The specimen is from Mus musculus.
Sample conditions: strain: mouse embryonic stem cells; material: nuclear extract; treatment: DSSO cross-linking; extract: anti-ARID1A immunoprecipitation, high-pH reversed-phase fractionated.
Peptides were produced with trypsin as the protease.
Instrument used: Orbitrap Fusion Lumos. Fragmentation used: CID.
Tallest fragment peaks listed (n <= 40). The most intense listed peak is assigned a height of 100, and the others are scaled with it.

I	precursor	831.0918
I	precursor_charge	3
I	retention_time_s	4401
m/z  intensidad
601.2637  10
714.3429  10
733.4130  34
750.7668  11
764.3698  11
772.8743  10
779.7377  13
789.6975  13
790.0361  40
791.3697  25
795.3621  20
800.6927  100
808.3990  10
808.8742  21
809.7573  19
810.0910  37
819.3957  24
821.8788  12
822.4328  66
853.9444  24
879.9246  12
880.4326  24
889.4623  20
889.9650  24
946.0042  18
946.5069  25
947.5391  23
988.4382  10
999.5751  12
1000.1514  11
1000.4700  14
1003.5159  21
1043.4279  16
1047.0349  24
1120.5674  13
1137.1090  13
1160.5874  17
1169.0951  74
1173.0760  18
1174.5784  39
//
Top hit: GPPFSDLASM(ox)QHFITLPHVQPR - fairly confident, 90%
Modified residues: oxidation on M10
Calculated mass: 2490.2478 Da
Error: +2.3 ppm
Backbone bonds with an ion: 9 of 21
From protein: Protein Shroom2 (Shroom2, A2ALU4)
Species: Mus musculus
Observed mass: 2490.254 Da
Order not shown by the fragments: G1-P2, S9-I14, T15-L16, P17-R22
Assigned peaks:
| m/z | ion |
|---|---|
| 733.4130 | y_6+ |
| 947.5391 | y_8+ +TL |
| 853.9444 | y_14++ |
| 889.4623 | y_15++ +A |
| 946.0042 | y_16++ +L |
| 1003.5159 | y_17++ +D |
| 1047.0349 | y_18++ +S |
| 1120.5674 | y_19++ +F |
| 1169.0951 | y_20++ +P |
| 779.7377 | y_20+++ |
| 601.2637 | b_6+ |
| 714.3429 | b_7+ +L |
| 772.8743 | b_14++ |
| 879.9246 | b_16++ +TL |
| 1160.5874 | y_20-NH3++ |
| 809.7573 | prec-CH4SO+++ |
| 810.0910 | prec-CH4SO+++ 13C |
| 880.4326 | b_16++ 13C |
| 889.9650 | y_15++ 13C |
| 946.5069 | y_16++ 13C |